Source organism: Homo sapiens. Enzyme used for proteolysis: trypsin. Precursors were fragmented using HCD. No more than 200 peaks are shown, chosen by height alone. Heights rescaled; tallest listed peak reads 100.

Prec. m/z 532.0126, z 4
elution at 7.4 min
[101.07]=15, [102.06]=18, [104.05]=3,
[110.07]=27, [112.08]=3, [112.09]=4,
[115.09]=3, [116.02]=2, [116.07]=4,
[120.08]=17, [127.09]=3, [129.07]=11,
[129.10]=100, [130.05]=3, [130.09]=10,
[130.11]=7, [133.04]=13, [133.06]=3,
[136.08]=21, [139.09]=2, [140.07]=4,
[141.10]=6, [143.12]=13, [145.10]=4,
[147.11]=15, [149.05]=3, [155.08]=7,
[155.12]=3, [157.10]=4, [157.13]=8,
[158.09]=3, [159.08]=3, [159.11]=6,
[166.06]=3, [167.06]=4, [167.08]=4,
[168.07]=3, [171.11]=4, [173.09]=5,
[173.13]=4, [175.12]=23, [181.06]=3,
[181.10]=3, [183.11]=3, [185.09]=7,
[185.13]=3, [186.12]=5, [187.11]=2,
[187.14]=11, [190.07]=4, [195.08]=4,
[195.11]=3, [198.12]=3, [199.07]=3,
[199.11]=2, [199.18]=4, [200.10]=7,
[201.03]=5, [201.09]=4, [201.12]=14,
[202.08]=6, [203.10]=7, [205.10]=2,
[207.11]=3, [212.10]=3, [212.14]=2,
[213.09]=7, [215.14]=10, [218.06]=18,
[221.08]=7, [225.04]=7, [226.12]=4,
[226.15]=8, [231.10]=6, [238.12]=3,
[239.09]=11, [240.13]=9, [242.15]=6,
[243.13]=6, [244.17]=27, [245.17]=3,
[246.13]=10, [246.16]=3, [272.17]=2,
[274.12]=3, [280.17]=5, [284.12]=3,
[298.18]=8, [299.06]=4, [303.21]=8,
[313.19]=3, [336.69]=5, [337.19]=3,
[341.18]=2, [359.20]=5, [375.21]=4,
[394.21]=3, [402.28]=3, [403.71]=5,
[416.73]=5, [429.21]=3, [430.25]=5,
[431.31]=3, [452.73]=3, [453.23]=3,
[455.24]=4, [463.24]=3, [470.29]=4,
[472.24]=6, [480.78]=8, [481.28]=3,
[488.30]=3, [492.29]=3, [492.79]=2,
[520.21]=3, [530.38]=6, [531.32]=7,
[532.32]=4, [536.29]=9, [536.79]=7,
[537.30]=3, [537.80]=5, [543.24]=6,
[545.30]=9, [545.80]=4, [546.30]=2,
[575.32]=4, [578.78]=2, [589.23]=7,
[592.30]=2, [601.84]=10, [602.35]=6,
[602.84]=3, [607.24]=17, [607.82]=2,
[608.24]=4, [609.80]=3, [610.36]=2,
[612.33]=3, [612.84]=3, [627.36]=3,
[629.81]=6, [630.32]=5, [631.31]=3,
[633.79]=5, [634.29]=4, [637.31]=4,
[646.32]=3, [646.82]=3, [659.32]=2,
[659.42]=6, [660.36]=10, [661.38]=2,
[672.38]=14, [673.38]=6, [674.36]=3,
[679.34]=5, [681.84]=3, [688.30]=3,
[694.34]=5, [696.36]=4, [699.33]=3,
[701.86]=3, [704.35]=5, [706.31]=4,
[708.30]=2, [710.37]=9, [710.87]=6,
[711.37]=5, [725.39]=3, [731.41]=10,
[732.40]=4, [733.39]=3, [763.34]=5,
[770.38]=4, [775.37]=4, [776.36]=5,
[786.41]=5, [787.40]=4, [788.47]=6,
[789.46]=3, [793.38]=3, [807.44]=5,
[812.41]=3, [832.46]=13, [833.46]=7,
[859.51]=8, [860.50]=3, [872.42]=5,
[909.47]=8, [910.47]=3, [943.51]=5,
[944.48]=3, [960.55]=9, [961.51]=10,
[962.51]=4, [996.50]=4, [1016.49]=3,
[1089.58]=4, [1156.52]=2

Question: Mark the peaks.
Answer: 147.11 y1 | 303.21 y2 | 431.31 y3 | 530.38 y4 | 659.42 y5 | 788.47 y6 | 859.51 y7 | 430.25 y7²⁺ | 960.55 y8 | 480.78 y8²⁺ | 1089.58 y9 | 545.30 y9²⁺ | 601.84 y10²⁺ | 710.37 y12²⁺ | 520.21 b4 | 607.24 b5 | 706.31 b6 | 763.34 b7 | 129.10 y1-H2O | 130.09 y1-NH3 | 943.51 y8-NH3 | 536.29 y9-H2O²⁺ | 701.86 y12-NH3²⁺ | 212.14 b2-CH4SO | 341.18 b3-CH4SO | 543.24 b5-CH4SO | 589.23 b5-H2O | 688.30 b6-H2O | 699.33 b7-CH4SO | 102.06 imm(E) | 104.05 imm(M) | 112.09 imm(R-NH3) | 133.04 imm(C(cam)) | 130.11 y1-H2O+i | 481.28 y8²⁺+i | 536.79 y9-H2O²⁺+i | 537.30 y9-H2O²⁺+2i | 602.35 y10²⁺+i | 608.24 b5+i | 710.87 y12²⁺+i | 711.37 y12²⁺+2i

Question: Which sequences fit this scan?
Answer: KM[Oxidation]EDSVGC[Carbamidomethyl]LETAEEVKRK, probability 99%

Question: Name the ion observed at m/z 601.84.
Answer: The m/z 601.84 peak is y10²⁺, meaning the last 10 residues (LETAEEVKRK), charge 2+.

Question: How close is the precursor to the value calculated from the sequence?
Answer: Theoretical m/z = 532.0121, thus error = +1.0 ppm.